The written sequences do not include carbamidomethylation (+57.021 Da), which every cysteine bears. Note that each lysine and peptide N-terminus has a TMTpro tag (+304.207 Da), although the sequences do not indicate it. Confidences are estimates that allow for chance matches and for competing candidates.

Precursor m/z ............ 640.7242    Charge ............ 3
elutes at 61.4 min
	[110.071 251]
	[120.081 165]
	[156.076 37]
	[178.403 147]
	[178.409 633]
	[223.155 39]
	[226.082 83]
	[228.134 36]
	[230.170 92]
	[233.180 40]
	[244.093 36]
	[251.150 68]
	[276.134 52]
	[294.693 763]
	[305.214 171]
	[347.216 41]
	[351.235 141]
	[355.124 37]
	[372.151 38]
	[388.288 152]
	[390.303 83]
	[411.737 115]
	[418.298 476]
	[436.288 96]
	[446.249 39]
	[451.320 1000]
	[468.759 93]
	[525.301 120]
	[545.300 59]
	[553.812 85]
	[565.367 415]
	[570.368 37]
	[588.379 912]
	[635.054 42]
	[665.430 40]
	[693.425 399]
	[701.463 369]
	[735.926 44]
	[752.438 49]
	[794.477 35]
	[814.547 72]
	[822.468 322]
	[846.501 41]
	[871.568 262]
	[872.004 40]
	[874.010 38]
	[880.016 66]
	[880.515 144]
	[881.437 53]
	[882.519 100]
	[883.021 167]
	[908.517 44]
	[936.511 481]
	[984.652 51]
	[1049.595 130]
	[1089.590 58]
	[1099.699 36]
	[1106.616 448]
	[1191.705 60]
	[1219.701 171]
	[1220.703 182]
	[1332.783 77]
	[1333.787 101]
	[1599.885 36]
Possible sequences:
- LFQENLGLLHK | near certain, 99%
Mods: only the fixed ones; Error: +0.9 ppm; Matched intensity: 77%; Bond coverage: 10 of 10; Source protein: Pleckstrin homology domain-containing family M member 2 (PLEKHM2, Q8IWE5); Location: 112-122; Species: Homo sapiens; Measured neutral mass: 1919.151 Da; Order not fixed by the main ion series: none
Peak identities: {"110.071": "imm(H)", "120.081": "imm(F)", "223.155": "int(LH-CO)", "226.082": "int(EN-H2O)", "228.134": "int(NL)", "244.093": "int(EN)", "251.150": "int(LH)", "276.134": "int(FQ)", "294.693": "y2++", "305.214": "whole tag", "351.235": "y3++", "372.151": "int(QEN)", "390.303": "a1", "418.298": "b1", "436.288": "y5++", "451.320": "y1", "565.367": "b2", "570.368": "y2-H2O", "588.379": "y2", "635.054": "precursor-NH3+++", "665.430": "a3", "693.425": "b3", "701.463": "y3", "794.477": "a4", "814.547": "y4", "822.468": "b4", "871.568": "y5", "908.517": "a5", "936.511": "b5", "984.652": "y6", "1049.595": "b6", "1089.590": "b7-NH3", "1106.616": "b7", "1191.705": "a8", "1219.701": "b8", "1220.703": "b8 iso1", "1332.783": "b9", "1333.787": "b9 iso1"}

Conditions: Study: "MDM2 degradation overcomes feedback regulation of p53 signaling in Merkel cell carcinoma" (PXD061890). Sample organism: Homo sapiens. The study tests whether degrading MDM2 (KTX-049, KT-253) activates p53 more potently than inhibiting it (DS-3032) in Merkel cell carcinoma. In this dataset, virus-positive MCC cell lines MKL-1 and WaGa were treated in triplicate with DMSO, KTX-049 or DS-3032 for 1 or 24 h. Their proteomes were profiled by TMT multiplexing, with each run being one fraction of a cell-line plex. Proteolysis: trypsin. Data were collected with HCD fragmentation on Orbitrap Fusion Lumos.